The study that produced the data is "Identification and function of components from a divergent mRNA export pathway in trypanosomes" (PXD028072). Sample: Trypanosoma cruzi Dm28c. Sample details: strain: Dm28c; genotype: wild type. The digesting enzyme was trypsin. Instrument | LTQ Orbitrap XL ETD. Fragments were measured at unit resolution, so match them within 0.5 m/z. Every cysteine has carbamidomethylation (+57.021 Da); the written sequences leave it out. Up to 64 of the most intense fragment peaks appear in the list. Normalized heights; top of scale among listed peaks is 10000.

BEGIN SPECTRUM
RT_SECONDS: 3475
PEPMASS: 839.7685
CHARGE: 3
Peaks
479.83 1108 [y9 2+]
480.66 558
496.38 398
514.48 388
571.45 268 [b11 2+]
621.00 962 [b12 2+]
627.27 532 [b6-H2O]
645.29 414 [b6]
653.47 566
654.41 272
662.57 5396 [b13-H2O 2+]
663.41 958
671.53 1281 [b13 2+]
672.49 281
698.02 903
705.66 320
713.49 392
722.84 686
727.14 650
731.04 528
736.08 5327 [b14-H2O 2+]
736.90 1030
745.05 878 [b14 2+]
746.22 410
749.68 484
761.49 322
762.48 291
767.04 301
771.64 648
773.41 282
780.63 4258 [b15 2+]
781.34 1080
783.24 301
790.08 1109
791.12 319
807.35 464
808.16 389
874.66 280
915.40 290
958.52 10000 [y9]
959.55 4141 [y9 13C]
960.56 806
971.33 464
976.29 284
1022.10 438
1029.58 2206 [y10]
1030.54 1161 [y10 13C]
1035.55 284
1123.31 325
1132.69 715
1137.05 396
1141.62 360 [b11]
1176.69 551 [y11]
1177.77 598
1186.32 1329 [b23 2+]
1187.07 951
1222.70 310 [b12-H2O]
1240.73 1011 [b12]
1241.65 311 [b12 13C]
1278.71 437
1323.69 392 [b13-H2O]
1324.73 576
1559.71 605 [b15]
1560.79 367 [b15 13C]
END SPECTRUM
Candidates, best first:
1) [Delta:H(2)C(2)]-VETGTMKPGDVVTFAPANVTTEVK | leaning